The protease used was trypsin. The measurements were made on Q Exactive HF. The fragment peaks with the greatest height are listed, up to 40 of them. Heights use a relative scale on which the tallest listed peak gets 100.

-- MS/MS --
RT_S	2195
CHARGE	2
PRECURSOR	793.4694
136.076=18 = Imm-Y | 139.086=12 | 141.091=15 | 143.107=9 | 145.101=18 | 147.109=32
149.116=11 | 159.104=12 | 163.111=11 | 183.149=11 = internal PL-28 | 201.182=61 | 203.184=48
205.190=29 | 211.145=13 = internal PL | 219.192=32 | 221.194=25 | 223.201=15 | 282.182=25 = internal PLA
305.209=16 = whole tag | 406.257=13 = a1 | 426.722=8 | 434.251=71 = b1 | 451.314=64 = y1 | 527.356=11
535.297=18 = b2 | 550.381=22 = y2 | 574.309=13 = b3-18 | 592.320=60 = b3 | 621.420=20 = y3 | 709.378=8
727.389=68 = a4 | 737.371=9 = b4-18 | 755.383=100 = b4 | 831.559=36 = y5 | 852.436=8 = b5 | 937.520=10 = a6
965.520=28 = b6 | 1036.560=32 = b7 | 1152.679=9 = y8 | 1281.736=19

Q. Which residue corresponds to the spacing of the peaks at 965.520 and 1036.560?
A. The gap amounts to 71.040; the matching residue is alanine (A) at residue mass 71.037.

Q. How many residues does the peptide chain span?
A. 9 residues.

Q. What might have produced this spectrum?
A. (itraq8)-ETGYPLAVK(itraq8) [almost certain]

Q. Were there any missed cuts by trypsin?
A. Missed sites: 0.

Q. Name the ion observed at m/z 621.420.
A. At m/z 621.420: y3, corresponding to the last 3 residues (AVK), charge 1+.

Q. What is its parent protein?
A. Ubiquitin carboxyl-terminal hydrolase (USP5, A0A8C2N9C8), residues 239 to 247.